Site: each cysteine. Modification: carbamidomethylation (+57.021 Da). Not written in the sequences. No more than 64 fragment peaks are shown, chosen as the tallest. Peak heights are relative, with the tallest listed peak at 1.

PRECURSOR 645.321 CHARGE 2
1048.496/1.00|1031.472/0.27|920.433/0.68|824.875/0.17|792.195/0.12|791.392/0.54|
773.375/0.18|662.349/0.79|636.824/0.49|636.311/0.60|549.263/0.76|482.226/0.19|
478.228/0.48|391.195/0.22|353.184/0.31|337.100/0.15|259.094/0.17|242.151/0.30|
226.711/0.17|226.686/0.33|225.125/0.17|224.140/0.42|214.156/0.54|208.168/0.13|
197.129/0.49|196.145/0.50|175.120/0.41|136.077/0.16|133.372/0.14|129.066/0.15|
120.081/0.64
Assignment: QLQEELASSER - near certain
Modified residues: none
Chemical formula: C52H88N16O22
Calculated monoisotopic mass: 1288.6259 Da
Matched intensity: 69%
Bond coverage: 8 of 10
Observed mass: 1288.627 Da
Termini: one end was not made by the enzyme
Residues whose order the peaks leave open: Q1-L2, S9-E10
Assignments: {"y(1)": 175.120, "a(2)": 214.156, "b(2)-H2O": 224.140, "b(2)-NH3": 225.125, "b(2)": 242.151, "internal EE": 259.094, "b(3)-NH3": 353.184, "y(3)": 391.195, "y(4)": 478.228, "b(4)-NH3": 482.226, "y(5)": 549.263, "parent-H2O++": 636.311, "y(6)": 662.349, "y(7)-H2O": 773.375, "y(7)": 791.392, "y(8)": 920.433, "y(9)-NH3": 1031.472, "y(9)": 1048.496}

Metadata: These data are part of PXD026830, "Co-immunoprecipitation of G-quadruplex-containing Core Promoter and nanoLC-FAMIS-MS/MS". In terms of species, the sample is from Homo sapiens. Protein digestion was performed with trypsin. Fragmentation was carried out by HCD, with Orbitrap Exploris 480 as the instrument.